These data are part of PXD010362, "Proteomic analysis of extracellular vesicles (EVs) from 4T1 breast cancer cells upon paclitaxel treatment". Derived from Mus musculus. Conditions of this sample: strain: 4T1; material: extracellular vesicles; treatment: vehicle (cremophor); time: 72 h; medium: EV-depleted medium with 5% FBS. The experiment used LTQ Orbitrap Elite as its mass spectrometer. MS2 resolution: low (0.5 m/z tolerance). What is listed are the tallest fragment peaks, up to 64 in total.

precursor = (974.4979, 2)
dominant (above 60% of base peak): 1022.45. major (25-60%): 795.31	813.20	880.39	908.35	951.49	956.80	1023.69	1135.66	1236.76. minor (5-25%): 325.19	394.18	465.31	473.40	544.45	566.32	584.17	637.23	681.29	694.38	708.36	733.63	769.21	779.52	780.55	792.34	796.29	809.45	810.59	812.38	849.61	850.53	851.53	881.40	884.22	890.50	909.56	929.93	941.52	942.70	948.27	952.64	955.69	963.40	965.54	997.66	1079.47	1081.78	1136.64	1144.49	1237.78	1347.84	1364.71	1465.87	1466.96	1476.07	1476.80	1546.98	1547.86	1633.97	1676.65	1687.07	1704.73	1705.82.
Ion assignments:
473.40  y5
544.45  y6
681.29  y7
809.45  y8
880.39  y9
951.49  y10
1022.45  y11
1135.66  y12
1236.76  y13
1364.71  y14
1465.87  y15
733.63  y15^2+
769.21  y16^2+
812.38  y17^2+
325.19  b4
584.17  b7
813.20  b9
997.66  b11
1633.97  b18
1704.73  b19
792.34  y8-NH3
1347.84  y14-NH3
394.18  b5-H2O
465.31  b6-H2O
566.32  b7-H2O
694.38  b8-H2O
795.31  b9-H2O
908.35  b10-H2O
965.54  prec-H2O^2+
881.40  y9 isotope
952.64  y10 isotope
1136.64  y12 isotope
1237.78  y13 isotope
1466.96  y15 isotope
1705.82  b19 isotope
Best match: [Ammonia-loss]-QAAASATQTIAAAQHAASAPK, probability 99%
Molecular formula: C82H134N26O29
Monoisotopic mass: 1946.9810 Da
Intensity explained: 71%
Bonds covered: 15 of 20
Source protein: Talin-1 (Tln1, P26039)
Observed mass: 1946.981 Da
Order not shown by the fragments: Q1-A4, A17-S18, P20-K21